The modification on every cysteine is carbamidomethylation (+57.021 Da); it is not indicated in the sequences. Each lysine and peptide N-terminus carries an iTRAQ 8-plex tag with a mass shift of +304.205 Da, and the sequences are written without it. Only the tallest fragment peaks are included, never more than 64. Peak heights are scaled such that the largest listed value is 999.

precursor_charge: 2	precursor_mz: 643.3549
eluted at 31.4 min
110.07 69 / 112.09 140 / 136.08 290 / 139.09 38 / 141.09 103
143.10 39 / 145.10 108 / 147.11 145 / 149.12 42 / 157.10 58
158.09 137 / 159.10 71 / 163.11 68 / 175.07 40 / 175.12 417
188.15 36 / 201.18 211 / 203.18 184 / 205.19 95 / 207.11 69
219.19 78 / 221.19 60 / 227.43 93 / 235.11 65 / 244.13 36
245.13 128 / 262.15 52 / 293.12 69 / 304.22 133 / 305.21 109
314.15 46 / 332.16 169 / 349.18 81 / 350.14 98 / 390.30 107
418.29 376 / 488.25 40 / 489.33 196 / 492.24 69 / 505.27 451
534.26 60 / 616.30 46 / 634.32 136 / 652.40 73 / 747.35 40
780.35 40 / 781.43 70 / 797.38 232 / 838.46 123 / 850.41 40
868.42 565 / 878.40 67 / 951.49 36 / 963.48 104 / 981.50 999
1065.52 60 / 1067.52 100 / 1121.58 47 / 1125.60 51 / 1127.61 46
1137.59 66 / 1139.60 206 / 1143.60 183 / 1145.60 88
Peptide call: LAYEGVSSR, confident
Modified residues: only the fixed ones
Elemental formula: C49[13C]7H92N15[15N]O18
Calculated monoisotopic mass: 1284.6981 Da
Precursor mass error: -2.2 ppm
Bond coverage: 8 of 8
Precursor neutral mass: 1284.695 Da
Peak labels: 175.12: y1 | 262.15: y2 | 349.18: y3 | 505.27: y5 | 634.32: y6 | 797.38: y7 | 868.42: y8 | 418.29: b1 | 489.33: b2 | 652.40: b3 | 781.43: b4 | 838.46: b5 | 158.09: y1-NH3 | 245.13: y2-NH3 | 332.16: y3-NH3 | 616.30: y6-H2O | 780.35: y7-NH3 | 850.41: y8-H2O | 390.30: a1 | 157.10: internal GV | 175.07: internal SS | 207.11: internal AY-CO | 235.11: internal AY | 244.13: internal GVS | 293.12: internal YE | 350.14: internal YEG | 112.09: R-NH3 immonium | 136.08: Y immonium

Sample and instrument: This sample is of Capra hircus origin. Experimental condition: strain: Anhui white goat; material: ovary; itraq mix: prepubertal and pubertal ovaries. The protein sample was treated with trypsin for digestion. The peptides were measured on Q Exactive HF.